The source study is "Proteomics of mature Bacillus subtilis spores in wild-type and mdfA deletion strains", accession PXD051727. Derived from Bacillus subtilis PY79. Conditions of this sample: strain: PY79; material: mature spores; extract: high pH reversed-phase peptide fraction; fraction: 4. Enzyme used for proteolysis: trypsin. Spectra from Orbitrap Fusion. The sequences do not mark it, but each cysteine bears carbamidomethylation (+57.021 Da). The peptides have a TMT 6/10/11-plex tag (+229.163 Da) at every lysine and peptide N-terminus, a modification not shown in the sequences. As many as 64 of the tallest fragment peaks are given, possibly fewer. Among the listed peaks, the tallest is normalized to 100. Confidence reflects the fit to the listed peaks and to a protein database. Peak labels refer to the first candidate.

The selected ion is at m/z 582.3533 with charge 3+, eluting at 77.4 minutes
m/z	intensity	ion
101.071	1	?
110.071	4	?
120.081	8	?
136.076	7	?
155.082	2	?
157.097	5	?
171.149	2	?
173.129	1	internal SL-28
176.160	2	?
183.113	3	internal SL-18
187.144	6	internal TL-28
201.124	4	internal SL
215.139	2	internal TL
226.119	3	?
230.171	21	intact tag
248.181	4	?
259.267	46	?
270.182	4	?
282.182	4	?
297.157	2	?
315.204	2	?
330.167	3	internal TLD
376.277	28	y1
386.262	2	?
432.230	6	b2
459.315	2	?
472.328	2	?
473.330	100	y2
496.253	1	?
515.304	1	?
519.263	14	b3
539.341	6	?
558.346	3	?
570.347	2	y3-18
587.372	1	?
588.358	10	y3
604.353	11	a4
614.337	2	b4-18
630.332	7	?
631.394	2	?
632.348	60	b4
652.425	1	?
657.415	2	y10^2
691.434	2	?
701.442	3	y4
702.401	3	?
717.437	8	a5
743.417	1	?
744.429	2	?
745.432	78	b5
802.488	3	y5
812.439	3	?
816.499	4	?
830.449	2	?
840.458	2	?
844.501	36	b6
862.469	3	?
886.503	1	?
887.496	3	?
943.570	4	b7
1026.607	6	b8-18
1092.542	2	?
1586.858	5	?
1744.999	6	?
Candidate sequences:
- SDSLIVVTLDPK (99%)
Molecular formula: C73[13C]8H139N15[15N]2O24; Calculated mass: 1744.0388 Da; Precursor error: -0.4 ppm; Intensity explained: 72%; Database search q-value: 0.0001; Protein: Polyisoprenyl-teichoic acid--peptidoglycan teichoic acid transferase TagV (tagV, P96499); Position in protein: 96-107; Taxon: Bacillus subtilis; Measured neutral mass: 1744.038 Da